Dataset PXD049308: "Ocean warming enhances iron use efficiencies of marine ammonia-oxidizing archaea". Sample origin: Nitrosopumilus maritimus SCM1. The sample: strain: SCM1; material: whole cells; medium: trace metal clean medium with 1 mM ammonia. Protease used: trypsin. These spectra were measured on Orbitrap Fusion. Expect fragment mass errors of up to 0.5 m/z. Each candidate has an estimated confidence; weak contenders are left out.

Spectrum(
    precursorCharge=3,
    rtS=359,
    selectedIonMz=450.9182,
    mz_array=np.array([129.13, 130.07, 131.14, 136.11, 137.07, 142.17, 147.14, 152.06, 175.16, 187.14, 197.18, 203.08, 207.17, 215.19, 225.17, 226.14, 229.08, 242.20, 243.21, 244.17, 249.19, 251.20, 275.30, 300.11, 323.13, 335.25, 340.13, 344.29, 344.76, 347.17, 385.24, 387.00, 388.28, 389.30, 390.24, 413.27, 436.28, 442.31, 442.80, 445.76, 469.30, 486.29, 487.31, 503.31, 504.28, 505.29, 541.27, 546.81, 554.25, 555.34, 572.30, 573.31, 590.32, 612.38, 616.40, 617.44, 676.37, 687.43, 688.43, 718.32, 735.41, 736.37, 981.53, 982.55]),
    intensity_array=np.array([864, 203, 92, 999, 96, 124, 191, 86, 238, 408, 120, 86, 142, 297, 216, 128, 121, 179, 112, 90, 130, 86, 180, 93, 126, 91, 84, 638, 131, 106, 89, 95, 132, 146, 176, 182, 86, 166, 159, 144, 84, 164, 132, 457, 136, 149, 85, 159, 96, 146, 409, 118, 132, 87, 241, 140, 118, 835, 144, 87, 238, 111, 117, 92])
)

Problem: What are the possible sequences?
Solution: KLQSDYLNNKK
Assignment confidence: very high
Lower-ranked matches: none found

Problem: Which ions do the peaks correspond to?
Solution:
y1-H2O+: 129.13
immonium Y: 136.11
y1+: 147.14
b2-NH3+: 225.17
b2+: 242.20
y2+: 275.30
y3+: 389.30
y6++: 390.24
y4-NH3+: 486.29
y4+: 503.31
y4+ 13C: 504.28
y9++ or b5-NH3+: 555.34
b5+: 572.30
b5+ 13C: 573.31
y5+: 616.40
b6+: 735.41
b6+ 13C: 736.37
y8+: 981.53
y8+ 13C: 982.55

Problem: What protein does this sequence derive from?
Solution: Probable deoxyhypusine synthase 2 (Nmar_0928, A9A2B3), residues 344 to 354.

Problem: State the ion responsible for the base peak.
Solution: m/z: 136.11 | Ion: immonium Y | Description: the immonium ion of tyrosine

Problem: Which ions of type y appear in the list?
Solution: y1, y2, y3, y4, y5, y6 and y8.